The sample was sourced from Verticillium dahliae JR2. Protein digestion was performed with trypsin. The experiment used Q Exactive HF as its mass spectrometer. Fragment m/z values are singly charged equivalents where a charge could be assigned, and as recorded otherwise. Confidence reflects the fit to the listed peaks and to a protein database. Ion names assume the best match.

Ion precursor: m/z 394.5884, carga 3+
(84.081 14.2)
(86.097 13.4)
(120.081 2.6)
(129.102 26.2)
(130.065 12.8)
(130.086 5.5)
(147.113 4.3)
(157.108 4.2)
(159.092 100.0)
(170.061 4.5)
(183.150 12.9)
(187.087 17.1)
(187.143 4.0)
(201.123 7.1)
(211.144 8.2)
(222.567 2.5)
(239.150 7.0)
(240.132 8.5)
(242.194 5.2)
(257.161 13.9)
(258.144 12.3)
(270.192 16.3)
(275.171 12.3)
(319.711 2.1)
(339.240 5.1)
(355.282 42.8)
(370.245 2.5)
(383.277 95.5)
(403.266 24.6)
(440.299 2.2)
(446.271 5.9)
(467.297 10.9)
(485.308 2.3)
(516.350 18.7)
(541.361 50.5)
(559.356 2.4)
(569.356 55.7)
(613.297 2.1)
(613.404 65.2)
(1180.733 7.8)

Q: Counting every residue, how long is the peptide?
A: 9 residues.

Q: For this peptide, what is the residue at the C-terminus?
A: Lysine [K].

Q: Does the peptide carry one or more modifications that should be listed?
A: No reportable modification.

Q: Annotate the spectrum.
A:
y1+ 147.113
y2+ 275.171
y3+ 403.266
y4+ 516.350
y5+ 613.404
b2+ 270.192
b3+ 383.277
b4+ 569.356
y1-H2O+ 129.102
y1-NH3+ 130.086
y2-H2O+ 257.161
y2-NH3+ 258.144
a3+ 355.282
a4+ 541.361
internal-PI-CO 183.150
internal-PI 211.144
internal-PIK 339.240
internal-IKQ 370.245
internal-PIKQ 467.297
imm(K-NH3) 84.081
imm(L/I) 86.097
imm(W) 159.092

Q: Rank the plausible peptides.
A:
1. RLLWPIKQK [99%]

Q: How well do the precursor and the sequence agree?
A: m/z (calc) = 394.5888; error = -0.9 ppm.

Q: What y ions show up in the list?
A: y1, y2, y3, y4 and y5.